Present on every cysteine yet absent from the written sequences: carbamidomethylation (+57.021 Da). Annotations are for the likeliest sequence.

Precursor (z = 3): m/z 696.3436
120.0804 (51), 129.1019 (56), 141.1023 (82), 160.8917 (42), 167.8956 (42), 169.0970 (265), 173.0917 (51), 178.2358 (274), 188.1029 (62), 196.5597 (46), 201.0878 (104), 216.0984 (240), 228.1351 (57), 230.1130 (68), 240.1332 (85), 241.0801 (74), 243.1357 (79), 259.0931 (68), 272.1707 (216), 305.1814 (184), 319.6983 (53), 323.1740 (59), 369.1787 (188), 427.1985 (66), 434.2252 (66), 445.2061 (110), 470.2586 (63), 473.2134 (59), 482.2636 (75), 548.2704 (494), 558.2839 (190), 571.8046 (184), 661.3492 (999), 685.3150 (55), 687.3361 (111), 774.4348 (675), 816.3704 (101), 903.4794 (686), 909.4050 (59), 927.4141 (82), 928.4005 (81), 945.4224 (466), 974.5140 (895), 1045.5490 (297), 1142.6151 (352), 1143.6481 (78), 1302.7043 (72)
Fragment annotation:
y3+ +SAK	305.1814
y4+ +E	434.2252
y5+ +N	548.2704
y6+ +L	661.3492
y7+ +I	774.4348
y8+ +E	903.4794
y9+ +A	974.5140
y10+ +A	1045.5490
y11+ +P	1142.6151
y11++	571.8046
b2+ +NT	216.0984
b4+ +TQ	445.2061
b5+ +I	558.2839
b6+ +E	687.3361
b7+ +E	816.3704
b8+ +E	945.4224
y1-H2O+	129.1019
b4-H2O+	427.1985
b8-H2O+	927.4141
b8-NH3+	928.4005
a2+	188.1029
internal PA-CO	141.1023
internal PA	169.0970
internal AE-CO	173.0917
internal AE	201.0878
internal LN	228.1351
internal TQ	230.1130
internal PAA	240.1332
internal EE-H2O	241.0801
internal IE	243.1357
internal EE	259.0931
internal EPAA	369.1787
internal EILN	470.2586
internal PAAEI	482.2636
Sequence: NTTQIEEEPAAEILNESAK
Certainty: 99%
Modified residues: none | Calculated mass: 2086.0066 Da | Precursor mass error: +1.1 ppm | Explained intensity: 87% | Backbone bonds with an ion: 14 of 18 | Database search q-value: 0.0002 | Taxon: Trichoplusia ni | Neutral mass: 2086.009 Da | Order not shown by the fragments: N1-T2, T3-Q4, S17-K19

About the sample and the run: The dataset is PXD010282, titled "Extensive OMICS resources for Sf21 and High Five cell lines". Species in the dataset: Spodoptera frugiperda and Trichoplusia ni. Conditions of this sample: strain: High Five; material: cells; extract: tryptic peptides, high pH reversed-phase prefractionated; method: MaxQuant Andromeda peak list, HCD FTMS. The protease used was trypsin. Where isotope peaks gave a fragment's charge, it was converted to its singly charged m/z.